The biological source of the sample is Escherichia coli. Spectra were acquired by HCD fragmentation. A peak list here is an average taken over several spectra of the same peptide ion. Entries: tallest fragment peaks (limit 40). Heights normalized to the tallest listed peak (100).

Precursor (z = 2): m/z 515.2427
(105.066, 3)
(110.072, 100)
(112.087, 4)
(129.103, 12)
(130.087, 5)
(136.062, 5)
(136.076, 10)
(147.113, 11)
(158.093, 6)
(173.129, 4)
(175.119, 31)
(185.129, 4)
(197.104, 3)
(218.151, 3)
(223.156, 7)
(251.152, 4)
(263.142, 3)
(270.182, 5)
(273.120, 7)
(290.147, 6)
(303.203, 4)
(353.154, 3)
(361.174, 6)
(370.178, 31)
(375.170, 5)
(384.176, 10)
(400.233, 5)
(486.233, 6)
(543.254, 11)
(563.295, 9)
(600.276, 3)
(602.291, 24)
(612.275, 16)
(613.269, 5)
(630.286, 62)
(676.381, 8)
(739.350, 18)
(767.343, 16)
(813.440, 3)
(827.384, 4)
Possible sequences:
* REAEGSHIM, probability 0.99
Modifications: none | Elemental formula: C41H68N14O15S | Calculated monoisotopic mass: 1028.4709 Da | Share of listed intensity explained: 60% | Taxon: Escherichia coli | Residues the ladder does not order: R1-E4, I8-M9
Labelled peaks: 110.072 [immonium H], 630.286 [b6], 602.291 [a6], 739.350 [a7], 612.275 [b6-H2O], 767.343 [b7], 543.254 [b5], 384.176 [b7++], 223.156 [internal HI-CO], 486.233 [b4], 613.269 [b6-H2O M+1], 375.170 [b7-H2O++], 112.087 [immonium R-NH3], 251.152 [internal HI], 263.142 [y2]